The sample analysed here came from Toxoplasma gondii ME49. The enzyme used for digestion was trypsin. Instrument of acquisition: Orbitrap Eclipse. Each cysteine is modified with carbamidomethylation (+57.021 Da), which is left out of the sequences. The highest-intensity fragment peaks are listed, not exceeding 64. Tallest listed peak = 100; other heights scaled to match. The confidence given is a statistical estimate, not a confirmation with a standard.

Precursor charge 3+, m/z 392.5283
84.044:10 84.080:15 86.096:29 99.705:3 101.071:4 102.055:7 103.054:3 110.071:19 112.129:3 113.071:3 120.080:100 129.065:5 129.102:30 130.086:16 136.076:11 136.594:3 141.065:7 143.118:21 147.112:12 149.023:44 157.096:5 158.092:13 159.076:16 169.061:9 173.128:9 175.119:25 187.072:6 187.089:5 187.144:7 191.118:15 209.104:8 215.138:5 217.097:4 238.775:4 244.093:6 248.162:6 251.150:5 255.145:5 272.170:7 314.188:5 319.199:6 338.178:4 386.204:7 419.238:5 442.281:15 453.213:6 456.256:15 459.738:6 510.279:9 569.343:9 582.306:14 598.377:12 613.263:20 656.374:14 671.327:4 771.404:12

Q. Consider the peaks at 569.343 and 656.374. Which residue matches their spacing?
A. A gap of 87.031 fits serine (S), residue mass 87.032.

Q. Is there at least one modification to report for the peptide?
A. No modifications to list.

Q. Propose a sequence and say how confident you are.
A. {"EGAFDSLHATK": "99%"}

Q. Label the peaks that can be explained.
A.
Imm-E-H2O: 84.044
Imm-K-NH3: 84.080
Imm-L/I: 86.096
internal GA-CO: 101.071
a1+: 102.055
Imm-H: 110.071
Imm-F: 120.080
internal GA: 129.065
y1-H2O+: 129.102
y1-NH3+: 130.086
y1+: 147.112
a2+: 159.076
b2-H2O+: 169.061
b2+: 187.072
internal HA: 209.104
y2+: 248.162
internal LH: 251.150
y3+: 319.199
y7++: 386.204
internal DSLH: 453.213
y4+: 456.256
y8++: 459.738
y5+: 569.343
y6+: 656.374
y7+: 771.404

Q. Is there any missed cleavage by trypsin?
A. No.

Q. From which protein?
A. Cyclin-dependent kinase 2 homolog (TGME49_249260, S8EVL9), residues 1111 to 1121.

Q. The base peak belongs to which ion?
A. Ion Imm-F is the peak at m/z 120.080: the immonium ion of phenylalanine.